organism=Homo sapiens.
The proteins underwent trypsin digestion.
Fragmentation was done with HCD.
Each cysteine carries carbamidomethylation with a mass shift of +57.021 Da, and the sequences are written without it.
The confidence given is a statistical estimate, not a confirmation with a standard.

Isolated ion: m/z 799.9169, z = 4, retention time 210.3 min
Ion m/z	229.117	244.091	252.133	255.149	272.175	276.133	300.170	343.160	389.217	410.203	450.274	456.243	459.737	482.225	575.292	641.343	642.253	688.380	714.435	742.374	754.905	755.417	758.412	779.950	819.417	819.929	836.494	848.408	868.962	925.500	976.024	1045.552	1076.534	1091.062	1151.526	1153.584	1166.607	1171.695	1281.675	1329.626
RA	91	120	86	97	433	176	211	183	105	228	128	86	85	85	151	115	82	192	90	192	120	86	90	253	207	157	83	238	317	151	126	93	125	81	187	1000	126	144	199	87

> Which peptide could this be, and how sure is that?
WIFQICPATETIVENLKPNTVYEFGVK (99%)

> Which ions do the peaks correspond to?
{"VE internal": 229.117, "EN internal": 244.091, "a2": 272.175, "FQ internal": 276.133, "b2": 300.170, "VEN internal": 343.160, "IFQ internal": 389.217, "y4": 450.274, "IVEN internal": 456.243, "b4": 575.292, "y11^2+": 641.343, "b5": 688.380, "y6": 742.374, "y13^2+": 754.905, "y14^2+": 819.417, "b6": 848.408, "y15^2+": 868.962, "y16^2+": 925.500, "y17^2+": 976.024, "y19^2+": 1091.062, "y10": 1153.584, "y21-NH3^2+": 1166.607, "y11": 1281.675, "b11-H2O": 1329.626}

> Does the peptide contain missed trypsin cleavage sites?
Missed cleavages: none.